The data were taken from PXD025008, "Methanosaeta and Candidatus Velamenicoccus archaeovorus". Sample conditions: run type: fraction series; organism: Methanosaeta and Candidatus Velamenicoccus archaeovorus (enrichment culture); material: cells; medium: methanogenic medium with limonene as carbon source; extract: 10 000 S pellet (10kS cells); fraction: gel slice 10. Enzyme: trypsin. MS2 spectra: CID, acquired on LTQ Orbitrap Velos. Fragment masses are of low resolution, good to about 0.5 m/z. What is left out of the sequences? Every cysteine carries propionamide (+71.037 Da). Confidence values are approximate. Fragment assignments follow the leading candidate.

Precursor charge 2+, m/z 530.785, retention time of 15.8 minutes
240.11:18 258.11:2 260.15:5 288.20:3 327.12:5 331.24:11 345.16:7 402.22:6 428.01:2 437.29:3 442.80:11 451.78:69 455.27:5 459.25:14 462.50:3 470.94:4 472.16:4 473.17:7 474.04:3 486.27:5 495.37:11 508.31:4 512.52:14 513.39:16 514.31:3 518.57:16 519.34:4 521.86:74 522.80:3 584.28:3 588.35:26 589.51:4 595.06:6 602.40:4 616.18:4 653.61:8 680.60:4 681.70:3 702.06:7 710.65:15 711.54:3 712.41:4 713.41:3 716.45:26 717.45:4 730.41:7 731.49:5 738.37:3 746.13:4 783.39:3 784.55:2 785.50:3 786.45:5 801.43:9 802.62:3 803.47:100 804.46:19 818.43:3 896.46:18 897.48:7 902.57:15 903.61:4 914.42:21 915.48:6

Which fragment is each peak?
260.15 -> y2 +LK | 331.24 -> y3 +A | 459.25 -> y4 +Q | 588.35 -> y5 +E | 716.45 -> y6 +Q | 803.47 -> y7 +S | 902.57 -> y8 +V | 451.78 -> y8++ | 495.37 -> y9++ +S | 258.11 -> b3 +ASV | 345.16 -> b4 +S | 473.17 -> b5 +Q | 602.40 -> b6 +E | 730.41 -> b7 +Q | 801.43 -> b8 +A | 914.42 -> b9 +L | 785.50 -> y7-H2O | 786.45 -> y7-NH3 | 442.80 -> y8-H2O++ | 240.11 -> b3-H2O | 327.12 -> b4-H2O | 455.27 -> b5-H2O | 584.28 -> b6-H2O | 712.41 -> b7-H2O | 783.39 -> b8-H2O | 896.46 -> b9-H2O | 521.86 -> parent-H2O++ | 474.04 -> b5 isotope | 589.51 -> y5 isotope | 717.45 -> y6 isotope | 802.62 -> b8 isotope | 804.46 -> y7 isotope | 903.61 -> y8 isotope | 915.48 -> b9 isotope

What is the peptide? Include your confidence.
ASVSQEQALK
Confidence: near certain

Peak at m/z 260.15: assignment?
You are looking at y2 at m/z 260.15, which corresponds to the last 2 residues (LK), charge 1+.

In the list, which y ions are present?
y2, y3, y4, y5, y6, y7, y8 and y9.